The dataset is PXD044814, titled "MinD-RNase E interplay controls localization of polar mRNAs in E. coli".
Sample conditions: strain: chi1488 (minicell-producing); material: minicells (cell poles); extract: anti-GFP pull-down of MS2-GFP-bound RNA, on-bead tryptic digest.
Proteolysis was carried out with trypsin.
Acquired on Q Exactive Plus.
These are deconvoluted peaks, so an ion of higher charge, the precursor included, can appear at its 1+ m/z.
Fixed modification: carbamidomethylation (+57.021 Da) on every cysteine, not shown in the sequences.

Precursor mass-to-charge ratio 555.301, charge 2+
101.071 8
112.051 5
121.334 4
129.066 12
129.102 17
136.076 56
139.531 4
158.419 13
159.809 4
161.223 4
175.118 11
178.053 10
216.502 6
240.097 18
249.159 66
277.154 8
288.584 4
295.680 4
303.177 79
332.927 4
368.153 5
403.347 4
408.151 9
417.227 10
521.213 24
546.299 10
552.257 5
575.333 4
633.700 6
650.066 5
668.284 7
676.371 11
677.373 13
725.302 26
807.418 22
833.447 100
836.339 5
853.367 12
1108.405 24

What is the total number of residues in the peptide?
Its length is 9 residues.

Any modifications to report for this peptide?
None.

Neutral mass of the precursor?
1108.587 Da, obtained as 2 × (m/z − 1.00728).

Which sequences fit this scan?
YISSLKDQR (prob. 0.95)

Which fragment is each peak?
101.071	imm(Q)
136.076	imm(Y)
175.118	y1
249.159	a2
277.154	b2
303.177	y2
417.227	y7(2+)
546.299	y4
807.418	b7
833.447	y7

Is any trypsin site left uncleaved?
1 skipped, after K6.